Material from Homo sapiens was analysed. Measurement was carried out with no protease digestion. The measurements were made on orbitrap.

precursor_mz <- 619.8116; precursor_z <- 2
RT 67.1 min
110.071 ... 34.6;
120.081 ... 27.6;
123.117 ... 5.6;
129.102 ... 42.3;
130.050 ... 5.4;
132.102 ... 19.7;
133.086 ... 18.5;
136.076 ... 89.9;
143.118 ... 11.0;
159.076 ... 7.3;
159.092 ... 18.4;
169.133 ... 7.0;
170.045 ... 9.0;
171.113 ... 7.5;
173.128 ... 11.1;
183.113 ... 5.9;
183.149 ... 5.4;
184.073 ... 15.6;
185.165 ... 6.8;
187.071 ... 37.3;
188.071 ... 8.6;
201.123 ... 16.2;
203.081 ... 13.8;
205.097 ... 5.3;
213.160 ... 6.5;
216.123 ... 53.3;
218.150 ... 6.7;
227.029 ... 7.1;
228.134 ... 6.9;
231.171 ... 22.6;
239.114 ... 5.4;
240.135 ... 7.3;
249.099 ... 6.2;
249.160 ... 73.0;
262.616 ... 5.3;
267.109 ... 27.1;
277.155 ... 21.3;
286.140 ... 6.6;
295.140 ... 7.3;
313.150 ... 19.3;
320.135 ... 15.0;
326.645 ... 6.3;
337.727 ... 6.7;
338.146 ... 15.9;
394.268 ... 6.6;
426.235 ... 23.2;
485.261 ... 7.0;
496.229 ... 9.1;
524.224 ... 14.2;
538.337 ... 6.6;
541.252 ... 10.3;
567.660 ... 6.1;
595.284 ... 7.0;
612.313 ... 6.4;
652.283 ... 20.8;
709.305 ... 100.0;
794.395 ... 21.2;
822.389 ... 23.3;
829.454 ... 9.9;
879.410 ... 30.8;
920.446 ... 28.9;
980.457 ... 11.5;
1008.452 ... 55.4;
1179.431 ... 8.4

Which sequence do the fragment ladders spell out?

At charge 2+, a precursor m/z of 619.8116 gives a neutral mass of 1237.609 Da.

The b series goes from the N-terminus, and its starting value is a proton (1.007):
b2 267.109: +266.102 = a gap (could be E + H, in either order)
b3 338.146: +71.037 = A
b4 524.224: +186.078 = W
b5 652.283: +128.059 = Q
b6 709.305: +57.022 = G
b7 822.389: +113.084 = L/I
b8 879.410: +57.021 = G
b9 1008.452: +129.042 = E
Beyond the last b ion, up to the whole peptide (MH+, less water): 212.15 = a gap (could be L/I + V, in either order)

Together the steps give [266.102 Da]AWQGLGE[212.15 Da], with each open stretch written as its mass. Read L as L or I.

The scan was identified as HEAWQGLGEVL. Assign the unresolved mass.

HE accounts for the 266.102 gap (calc. 266.102).
VL accounts for the 212.15 gap (calc. 212.152).
Calculated mass 1237.609 Da; observed 1237.609 Da.

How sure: high, 99%
Fragment annotation:
  132.102 y1 +L
  231.171 y2 +V
  267.109 b2 +HE
  338.146 b3 +A
  524.224 b4 +W
  652.283 b5 +Q
  326.645 b5(2+)
  709.305 b6 +G
  822.389 b7 +L
  879.410 b8 +G
  1008.452 b9 +E
  213.160 y2-H2O
  249.099 b2-H2O
  320.135 b3-H2O
  239.114 a2
  496.229 a4
  794.395 a7
  980.457 a9
  228.134 int GLG
  286.140 int GEV
  110.071 immonium H
  159.092 immonium W